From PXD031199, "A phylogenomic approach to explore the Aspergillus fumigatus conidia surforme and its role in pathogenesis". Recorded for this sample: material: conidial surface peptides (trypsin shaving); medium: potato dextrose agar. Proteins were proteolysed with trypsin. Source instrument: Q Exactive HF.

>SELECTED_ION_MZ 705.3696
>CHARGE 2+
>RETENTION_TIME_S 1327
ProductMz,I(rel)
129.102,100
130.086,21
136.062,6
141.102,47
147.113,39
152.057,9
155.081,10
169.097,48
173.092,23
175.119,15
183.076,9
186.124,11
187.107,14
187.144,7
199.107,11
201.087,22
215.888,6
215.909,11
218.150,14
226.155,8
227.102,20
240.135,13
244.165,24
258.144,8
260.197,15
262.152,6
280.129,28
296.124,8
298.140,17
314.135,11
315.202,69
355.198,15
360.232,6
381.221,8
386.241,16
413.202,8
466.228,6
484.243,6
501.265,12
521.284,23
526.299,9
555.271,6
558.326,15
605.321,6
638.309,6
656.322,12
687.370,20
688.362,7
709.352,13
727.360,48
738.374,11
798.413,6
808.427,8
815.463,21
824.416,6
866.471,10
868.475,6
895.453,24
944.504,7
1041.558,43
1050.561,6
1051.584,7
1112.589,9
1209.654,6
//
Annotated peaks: 147.113 is y1; 218.150 is y2; 315.202 is y3; 386.241 is y4; 558.326 is y6; 687.370 is y7; 815.463 is y8; 944.504 is y9; 1041.558 is y10; 521.284 is y10²⁺; 1112.589 is y11; 1209.654 is y12; 605.321 is y12²⁺; 201.087 is b2; 298.140 is b3; 466.228 is b5; 129.102 is y1-H2O; 130.086 is y1-NH3; 183.076 is b2-H2O; 280.129 is b3-H2O; 173.092 is a2; 240.135 is internal-APA; 355.198 is internal-PEK; 484.243 is internal-PEKE; 656.322 is internal-PEKETA
First choice: EAPAPEKETAAPAK (0.99)
Molecular formula: C61H100N16O22; Theoretical neutral mass: 1408.7198 Da; Intensity explained: 53%; Bond coverage: 11 of 13; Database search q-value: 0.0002; Precursor neutral mass: 1408.725 Da